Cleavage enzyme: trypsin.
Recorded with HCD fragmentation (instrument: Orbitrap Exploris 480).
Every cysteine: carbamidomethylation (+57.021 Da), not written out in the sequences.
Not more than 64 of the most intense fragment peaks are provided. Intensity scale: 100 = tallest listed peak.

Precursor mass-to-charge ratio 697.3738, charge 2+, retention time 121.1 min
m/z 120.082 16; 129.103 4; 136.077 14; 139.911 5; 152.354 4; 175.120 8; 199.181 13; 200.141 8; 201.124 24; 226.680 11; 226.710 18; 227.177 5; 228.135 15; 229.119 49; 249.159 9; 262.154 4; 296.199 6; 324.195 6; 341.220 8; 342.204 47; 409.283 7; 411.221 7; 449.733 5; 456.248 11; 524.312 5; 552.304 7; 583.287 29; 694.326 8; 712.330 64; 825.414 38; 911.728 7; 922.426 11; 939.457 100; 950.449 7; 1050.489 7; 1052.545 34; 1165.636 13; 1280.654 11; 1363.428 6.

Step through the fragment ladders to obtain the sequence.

Precursor: m/z 697.3738; charge: 2+; neutral mass: 1392.733 Da.

y series, read from the C-terminus, starting from water plus a proton (19.018):
y1 175.120: +156.102 = R
y2 262.154: +87.034 = S
y ion 583.287: +321.133 = an unassigned stretch
y ion 712.330: +129.043 = E
y ion 825.414: +113.084 = L/I
y ion 939.457: +114.043 = N
y ion 1052.545: +113.088 = L/I
y ion 1165.636: +113.091 = L/I
y ion 1280.654: +115.018 = D
Delta mass, final y ion to intact peptide (MH+): 113.09 = L/I

b-ion ladder, read starting at the N-terminus, from a single proton (1.007):
b2 229.119: +228.112 = a gap consistent with D + L/I, or E + V, or M + P
b3 342.204: +113.085 = L/I

Together the steps give LDLLNLE<321.133>SR, with each open stretch written as its mass. L = Leu or Ile.

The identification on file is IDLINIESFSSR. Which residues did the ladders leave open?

SFS accounts for the 321.133 gap (calc. 321.132).
Whole peptide: calculated 1392.725 Da, measured 1392.733.

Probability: 0.90
Fragment ions: 939.457 y8; 712.330 y6; 229.119 b2; 342.204 b3; 825.414 y7; 1052.545 y9; 583.287 y5; 201.124 a2; 120.082 imm. F; 228.135 int. IN; 199.181 int. LI-28; 1165.636 y10; 1280.654 y11; 922.426 y8-17; 456.248 int. DLIN; 341.220 int. LIN; 200.141 int. IN-28; 175.120 y1; 694.326 y6-18; 552.304 b5-17; 324.195 b3-18; 227.177 int. LI; 262.154 y2